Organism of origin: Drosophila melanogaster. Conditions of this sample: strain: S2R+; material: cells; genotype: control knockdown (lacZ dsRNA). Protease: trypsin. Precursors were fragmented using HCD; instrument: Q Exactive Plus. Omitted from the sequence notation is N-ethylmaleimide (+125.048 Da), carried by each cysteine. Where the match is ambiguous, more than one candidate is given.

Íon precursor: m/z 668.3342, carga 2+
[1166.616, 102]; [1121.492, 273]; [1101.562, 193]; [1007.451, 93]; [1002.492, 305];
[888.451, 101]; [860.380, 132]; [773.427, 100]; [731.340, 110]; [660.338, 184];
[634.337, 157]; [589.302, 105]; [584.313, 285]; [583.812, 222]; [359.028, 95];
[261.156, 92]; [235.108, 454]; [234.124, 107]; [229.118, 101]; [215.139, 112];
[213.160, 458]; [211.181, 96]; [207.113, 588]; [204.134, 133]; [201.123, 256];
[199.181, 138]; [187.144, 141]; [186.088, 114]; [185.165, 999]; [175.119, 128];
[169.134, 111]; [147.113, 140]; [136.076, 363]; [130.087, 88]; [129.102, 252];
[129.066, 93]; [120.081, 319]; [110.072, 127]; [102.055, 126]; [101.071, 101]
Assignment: AYVNDLATCIK, 99%
PTMs: only the fixed ones; Formula: C59H94N14O19S; Monoisotopic mass: 1334.6540 Da; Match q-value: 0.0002; Residues the ladder does not order: A1-Y2, T8-I10
Ions assigned:
147.113 → y1
589.302 → y4
660.338 → y5
773.427 → y6
888.451 → y7
1002.492 → y8
1101.562 → y9
235.108 → b2
129.102 → y1-H2O
130.087 → y1-NH3
207.113 → a2
136.076 → imm. Y